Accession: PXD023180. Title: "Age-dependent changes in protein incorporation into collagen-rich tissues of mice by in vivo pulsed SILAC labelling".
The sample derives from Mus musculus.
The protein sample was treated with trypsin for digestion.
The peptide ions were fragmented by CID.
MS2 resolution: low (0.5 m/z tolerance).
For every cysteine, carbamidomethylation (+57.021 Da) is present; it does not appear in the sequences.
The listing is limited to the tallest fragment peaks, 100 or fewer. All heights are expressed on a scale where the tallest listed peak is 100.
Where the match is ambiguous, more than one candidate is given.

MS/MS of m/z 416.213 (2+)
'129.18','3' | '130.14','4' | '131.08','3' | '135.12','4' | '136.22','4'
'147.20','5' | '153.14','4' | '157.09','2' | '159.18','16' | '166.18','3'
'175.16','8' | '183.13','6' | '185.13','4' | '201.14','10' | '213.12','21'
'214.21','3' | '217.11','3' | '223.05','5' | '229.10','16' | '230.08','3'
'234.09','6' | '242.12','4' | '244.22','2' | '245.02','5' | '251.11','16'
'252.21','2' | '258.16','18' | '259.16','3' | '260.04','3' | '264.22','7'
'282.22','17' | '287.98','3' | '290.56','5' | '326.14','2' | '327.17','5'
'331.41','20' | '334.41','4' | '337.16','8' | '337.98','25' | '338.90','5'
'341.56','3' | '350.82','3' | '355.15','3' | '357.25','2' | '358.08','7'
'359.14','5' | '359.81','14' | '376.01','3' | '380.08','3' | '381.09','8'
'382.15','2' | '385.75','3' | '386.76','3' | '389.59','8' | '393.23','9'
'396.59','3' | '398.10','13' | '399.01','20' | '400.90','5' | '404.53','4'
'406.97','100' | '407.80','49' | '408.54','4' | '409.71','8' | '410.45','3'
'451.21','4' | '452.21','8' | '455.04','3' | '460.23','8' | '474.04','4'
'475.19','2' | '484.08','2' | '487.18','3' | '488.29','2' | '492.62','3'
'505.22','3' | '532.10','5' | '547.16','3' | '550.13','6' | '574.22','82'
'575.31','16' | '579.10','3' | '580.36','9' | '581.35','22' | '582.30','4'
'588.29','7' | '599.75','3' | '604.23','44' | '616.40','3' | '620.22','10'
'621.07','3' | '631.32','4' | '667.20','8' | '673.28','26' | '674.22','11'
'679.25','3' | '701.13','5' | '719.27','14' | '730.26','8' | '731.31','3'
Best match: LSGEYEK[Label:13C(6)]
Estimated probability: 0.95
Mods: a heavy SILAC label on K7
Chemical formula: C30[13C]6H56N8O14
Calculated mass: 830.4117 Da
Share of listed intensity explained: 30%
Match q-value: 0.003
Protein match: Heat shock 70 kDa protein 4 (Hspa4, Q61316)
Protein positions: 633-639
Organism: Mus musculus
Neutral mass: 830.411 Da
Order not shown by the fragments: E4-Y5
Peak labels:
y1	153.14
b2-18	183.13
b2	201.14
b3	258.16
y2	282.22
y6(2+)	359.81
precursor-18(2+)	406.97
y4	574.22
y4+i	575.31
y5	631.32
b6	679.25